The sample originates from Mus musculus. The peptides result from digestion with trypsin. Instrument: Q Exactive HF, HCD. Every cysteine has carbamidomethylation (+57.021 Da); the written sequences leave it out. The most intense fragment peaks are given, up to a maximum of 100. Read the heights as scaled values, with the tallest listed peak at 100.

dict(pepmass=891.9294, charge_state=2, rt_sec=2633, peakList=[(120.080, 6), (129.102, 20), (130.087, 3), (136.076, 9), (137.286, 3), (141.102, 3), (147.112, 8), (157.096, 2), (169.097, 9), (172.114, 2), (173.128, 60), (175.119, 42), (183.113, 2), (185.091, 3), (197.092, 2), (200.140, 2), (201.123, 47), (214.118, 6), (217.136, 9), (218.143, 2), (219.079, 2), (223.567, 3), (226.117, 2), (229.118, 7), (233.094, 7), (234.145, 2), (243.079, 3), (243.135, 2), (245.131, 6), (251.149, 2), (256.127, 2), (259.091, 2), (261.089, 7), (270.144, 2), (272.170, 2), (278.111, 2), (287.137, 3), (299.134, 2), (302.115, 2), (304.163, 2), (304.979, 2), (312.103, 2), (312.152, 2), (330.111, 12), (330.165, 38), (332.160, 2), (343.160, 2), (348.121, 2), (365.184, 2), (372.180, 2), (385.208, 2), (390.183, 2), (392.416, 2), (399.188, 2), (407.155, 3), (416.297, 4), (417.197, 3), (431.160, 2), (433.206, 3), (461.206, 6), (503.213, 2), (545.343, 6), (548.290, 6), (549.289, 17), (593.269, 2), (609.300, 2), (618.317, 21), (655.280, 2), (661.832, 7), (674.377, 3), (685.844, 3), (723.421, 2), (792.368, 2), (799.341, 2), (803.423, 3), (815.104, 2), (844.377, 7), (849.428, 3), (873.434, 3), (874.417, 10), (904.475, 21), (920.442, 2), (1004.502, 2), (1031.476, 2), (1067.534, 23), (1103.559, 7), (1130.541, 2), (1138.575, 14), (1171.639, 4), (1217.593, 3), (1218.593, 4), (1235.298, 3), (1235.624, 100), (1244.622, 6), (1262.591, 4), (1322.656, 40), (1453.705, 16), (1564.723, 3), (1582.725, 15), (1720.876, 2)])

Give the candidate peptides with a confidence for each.
1) TVEMSPAYTEEELKR - 99%

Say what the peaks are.
- 175.119: y1
- 416.297: y3
- 545.343: y4
- 674.377: y5
- 803.423: y6
- 904.475: y7
- 1067.534: y8
- 1138.575: y9
- 1235.624: y10
- 618.317: y10^2+
- 1322.656: y11
- 661.832: y11^2+
- 1453.705: y12
- 1582.725: y13
- 201.123: b2
- 330.165: b3
- 461.206: b4
- 1218.593: y10-17
- 1564.723: y13-18
- 183.113: b2-18
- 312.152: b3-18
- 173.128: a2
- 141.102: int PA-28
- 157.096: int SP-28
- 169.097: int PA
- 185.091: int SP
- 219.079: int MS
- 229.118: int VE
- 233.094: int EM-28
- 243.079: int EM-18
- 243.135: int EL
- 256.127: int SPA
- 259.091: int EE
- 261.089: int EM
- 330.111: int EMS-18
- 332.160: int PAY
- 348.121: int EMS
- 433.206: int PAYT
- 136.076: Imm-Y

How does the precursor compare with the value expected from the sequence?
Compared with the calculated m/z (891.9326), the error amounts to -3.5 ppm.